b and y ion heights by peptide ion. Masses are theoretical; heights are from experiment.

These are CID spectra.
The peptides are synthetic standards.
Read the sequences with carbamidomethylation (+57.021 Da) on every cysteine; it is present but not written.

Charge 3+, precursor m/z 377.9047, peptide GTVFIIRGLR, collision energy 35
159.076 123 b2
251.166 15 y4++
258.145 31 b3
307.708 46 y5++
345.224 31 y3
364.250 138 y6++
394.245 46 b7++
437.785 983 y7++
487.319 999 y8++

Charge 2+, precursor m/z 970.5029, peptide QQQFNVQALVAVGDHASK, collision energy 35
305.182 27 y3
385.183 27 b3
442.241 233 y4
498.777 27 y10++
532.251 27 b4
534.296 27 y11++
557.268 96 y5
598.325 27 y12++
614.289 794 y6
646.294 123 b5
647.859 27 y13++
704.881 55 y14++
713.358 315 y7
745.363 41 b6
778.415 96 y15++
784.395 999 y8
818.416 27 b15++
842.444 233 y16++
853.934 41 b16++
873.421 82 b7
883.463 520 y9
897.450 164 b17++
906.474 178 y17++
944.458 164 b8
996.547 274 y10
1057.542 55 b9
1067.584 356 y11
1156.611 178 b10
1195.643 452 y12
1227.648 96 b11
1294.711 233 y13
1326.716 164 b12
1383.738 55 b13
1408.754 137 y14
1498.765 27 b14
1555.823 96 y15
1635.824 14 b15
1683.881 55 y16
1706.861 14 b16
1793.893 27 b17
1811.940 14 y17

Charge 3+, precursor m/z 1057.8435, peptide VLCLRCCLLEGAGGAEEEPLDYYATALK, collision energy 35
373.190 10 b3
432.282 30 y4
472.740 20 y8++
503.319 30 y5
538.264 20 b8++
577.808 60 y10++
594.806 20 b9++
642.376 50 b5
659.327 20 b10++
666.382 100 y6
687.838 20 b11++
723.357 60 b12++
751.867 50 b13++
771.372 30 y13++
780.378 90 b14++
802.406 50 b6
806.891 70 y14++
815.897 200 b15++
829.445 100 y7
835.401 60 y15++
863.912 80 y16++
880.418 180 b16++
899.431 60 y17++
927.941 110 y18++
944.472 300 y8
962.437 40 b7
992.463 180 y19++
1009.461 879 b18++
1049.005 70 y20++
1075.521 80 b8
1105.547 60 y21++
1114.529 60 b20++
1154.609 999 y10
1172.042 30 b21++
1185.562 10 y22++
1188.605 160 b9
1253.574 50 b22++
1265.577 100 y23++
1283.652 280 y11
1317.648 200 b10
1335.106 60 b23++
1343.628 40 y24++
1370.624 60 b24++
1374.669 40 b11
1400.170 20 y25++
1412.694 330 y12
1421.148 30 b25++
1445.706 140 b12
1456.667 60 b26++
1480.185 30 y26++
1502.728 40 b13
1513.209 70 b27++
1541.737 140 y13
1559.749 30 b14
1612.774 40 y14
1630.786 30 b15
1669.796 30 y15
1726.817 50 y16
1759.829 20 b16
1797.854 10 y17
1854.876 20 y18

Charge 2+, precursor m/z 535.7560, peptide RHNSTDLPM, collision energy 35
247.111 619 y2
248.125 60 b4++
294.167 20 b2
356.162 30 b6++
360.195 80 y3
408.210 20 b3
412.704 80 b7++
461.230 240 b8++
495.242 20 b4
596.290 10 b5
711.317 130 b6
777.345 10 y7
824.401 999 b7

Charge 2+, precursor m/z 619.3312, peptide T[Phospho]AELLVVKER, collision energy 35
175.119 40 y1
253.058 50 b2
304.162 280 y2
315.700 40 y5++
372.242 30 y6++
382.101 310 b3
428.784 400 y7++
432.257 420 y3
493.306 519 y8++
495.185 220 b4
528.824 999 y9++
531.325 609 y4
532.275 200 b9++
608.269 160 b5
630.393 579 y5
707.338 90 b6
743.477 380 y6
806.406 30 b7
856.561 559 y7
985.604 40 y8
1056.641 10 y9
1063.543 110 b9

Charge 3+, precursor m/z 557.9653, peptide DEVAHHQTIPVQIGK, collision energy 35
245.077 110 b2
317.218 20 y3
321.203 160 y6++
344.145 40 b3
377.745 10 y7++
409.183 80 b7++
415.182 10 b4
428.269 20 y8++
445.277 30 y4
459.707 360 b8++
492.298 20 y9++
516.249 460 b9++
544.345 30 y5
552.241 260 b5
629.357 120 y11++
641.398 999 y6
664.875 260 y12++
678.339 40 b12++
689.300 60 b6
714.410 410 y13++
734.881 40 b13++
754.482 70 y7
763.392 20 b14++
855.530 60 y8
918.406 20 b8
1031.490 60 b9

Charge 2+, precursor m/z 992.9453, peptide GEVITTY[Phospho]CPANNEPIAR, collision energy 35
286.140 20 b3
359.240 20 y3
399.224 50 b4
456.293 430 y4
500.271 80 b5
571.275 20 y10++
585.336 150 y5
601.319 40 b6
692.789 20 y11++
699.378 170 y6
743.313 40 y12++
793.837 300 y13++
813.421 260 y7
844.349 240 b7
850.379 340 y14++
884.458 50 y8
899.913 70 y15++
964.435 50 y16++
981.511 609 y9
1004.379 70 b8
1101.432 10 b9
1141.542 999 y10
1172.469 120 b10
1286.512 80 b11
1384.572 420 y11
1400.555 60 b12
1485.619 350 y12
1529.598 230 b13
1586.667 410 y13
1739.735 50 b15
1810.772 60 b16

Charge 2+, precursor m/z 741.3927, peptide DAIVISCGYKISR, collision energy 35
262.151 60 y2
300.155 360 b3
375.235 100 y3
399.224 330 b4
442.226 30 y7++
485.742 80 y8++
503.330 120 y4
512.308 90 b5
542.284 220 y9++
554.279 30 b10++
591.819 500 y10++
599.340 40 b6
610.821 20 b11++
648.361 210 y11++
654.337 20 b12++
666.393 80 y5
683.879 240 y12++
723.415 460 y6
759.371 10 b7
816.392 20 b8
883.445 290 y7
970.477 999 y8
979.455 40 b9
1083.562 629 y9
1107.550 10 b10
1182.630 250 y10
1220.634 70 b11
1307.666 20 b12

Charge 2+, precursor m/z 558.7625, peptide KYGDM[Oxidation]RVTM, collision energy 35
251.106 55 y2
292.166 121 b2
349.187 22 b3
384.179 33 b6++
433.713 110 b7++
464.214 801 b4
484.237 329 b8++
494.715 263 y8++
506.276 44 y4
653.311 988 y5
767.350 33 b6
768.338 44 y6
825.359 670 y7
866.419 44 b7
988.423 999 y8

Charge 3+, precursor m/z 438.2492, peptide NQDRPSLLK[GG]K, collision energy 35
243.109 90 b2
251.671 20 y3++
308.213 10 y4++
349.664 10 b6++
389.251 90 y2
400.255 100 y6++
406.206 30 b7++
462.749 10 b8++
478.306 70 y7++
502.335 70 y3
514.237 10 b4
535.819 999 y8++
583.817 20 b9++
599.849 140 y9++
615.419 10 y4

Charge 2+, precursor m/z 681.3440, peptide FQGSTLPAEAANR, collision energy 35
276.134 100 b2
289.162 20 y2
333.156 30 b3
360.199 30 y3
420.188 20 b4
431.236 60 y4
521.235 20 b5
560.279 20 y5
607.810 30 y12++
631.316 20 y6
634.320 260 b6
728.369 999 y7
841.453 150 y8
931.452 30 b9
942.500 110 y9
1002.489 10 b10
1029.532 40 y10
1086.554 420 y11

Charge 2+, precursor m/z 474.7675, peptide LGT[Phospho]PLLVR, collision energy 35
171.113 30 b2
175.119 70 y1
274.187 100 y2
299.208 30 y5++
352.127 490 b3
387.271 100 y3
389.715 999 y6++
418.225 20 y7++
500.355 50 y4
562.264 10 b5
597.408 859 y5
778.422 40 y6
835.444 60 y7

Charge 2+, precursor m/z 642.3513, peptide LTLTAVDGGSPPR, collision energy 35
215.139 30 b2
272.172 30 y2
369.224 999 y3
429.271 60 b4
456.257 160 y4
478.743 10 y10++
500.308 110 b5
513.278 100 y5
535.285 130 y11++
570.299 280 y6
585.809 20 y12++
599.376 130 b6
685.326 519 y7
714.403 140 b7
771.425 40 b8
784.395 500 y8
828.446 70 b9
855.432 240 y9
915.478 539 b10
956.480 200 y10
1069.564 80 y11